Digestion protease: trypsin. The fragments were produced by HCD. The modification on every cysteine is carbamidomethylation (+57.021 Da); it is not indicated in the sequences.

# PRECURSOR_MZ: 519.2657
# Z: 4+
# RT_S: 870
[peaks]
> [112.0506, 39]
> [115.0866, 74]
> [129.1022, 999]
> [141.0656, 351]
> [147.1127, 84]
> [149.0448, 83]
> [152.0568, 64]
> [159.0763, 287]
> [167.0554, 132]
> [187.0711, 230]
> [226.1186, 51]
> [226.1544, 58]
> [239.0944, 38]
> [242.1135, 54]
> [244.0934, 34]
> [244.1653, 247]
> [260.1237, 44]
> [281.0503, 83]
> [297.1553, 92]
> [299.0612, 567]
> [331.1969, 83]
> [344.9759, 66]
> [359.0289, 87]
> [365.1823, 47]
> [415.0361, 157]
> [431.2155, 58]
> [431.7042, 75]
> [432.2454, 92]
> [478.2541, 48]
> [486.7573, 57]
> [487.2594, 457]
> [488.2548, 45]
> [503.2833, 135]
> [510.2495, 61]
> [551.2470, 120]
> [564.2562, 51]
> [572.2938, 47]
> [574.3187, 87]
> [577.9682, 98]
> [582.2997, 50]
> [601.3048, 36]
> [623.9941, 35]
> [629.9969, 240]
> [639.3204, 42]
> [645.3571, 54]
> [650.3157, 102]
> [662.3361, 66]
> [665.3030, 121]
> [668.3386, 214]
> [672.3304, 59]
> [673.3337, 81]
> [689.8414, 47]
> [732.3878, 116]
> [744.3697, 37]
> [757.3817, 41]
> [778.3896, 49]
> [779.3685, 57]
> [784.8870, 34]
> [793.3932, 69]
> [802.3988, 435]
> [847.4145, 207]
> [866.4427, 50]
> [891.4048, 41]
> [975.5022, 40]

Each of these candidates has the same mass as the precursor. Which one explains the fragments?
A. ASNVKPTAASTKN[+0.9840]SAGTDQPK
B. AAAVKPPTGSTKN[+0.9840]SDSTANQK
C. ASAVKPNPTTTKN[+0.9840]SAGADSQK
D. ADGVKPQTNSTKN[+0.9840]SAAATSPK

Option D: ADGVKPQTNSTKN[+0.9840]SAAATSPK.

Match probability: 0.99
Annotation: {"129.1022": "y1-H2O", "147.1127": "y1", "159.0763": "a2", "187.0711": "b2", "226.1544": "y2-H2O", "242.1135": "ATS-H2O internal", "244.0934": "b3", "244.1653": "y2", "260.1237": "ATS internal", "331.1969": "y3", "432.2454": "y4", "488.2548": "y10^2", "503.2833": "y5", "574.3187": "y6", "577.9682": "y17^3", "582.2997": "y12^2", "629.9969": "y19^3", "639.3204": "y13^2", "645.3571": "y7", "668.3386": "y20^3", "689.8414": "y14^2", "732.3878": "y8", "793.3932": "y16-H2O^2", "802.3988": "y16^2", "847.4145": "y9", "866.4427": "y17^2", "975.5022": "y10"}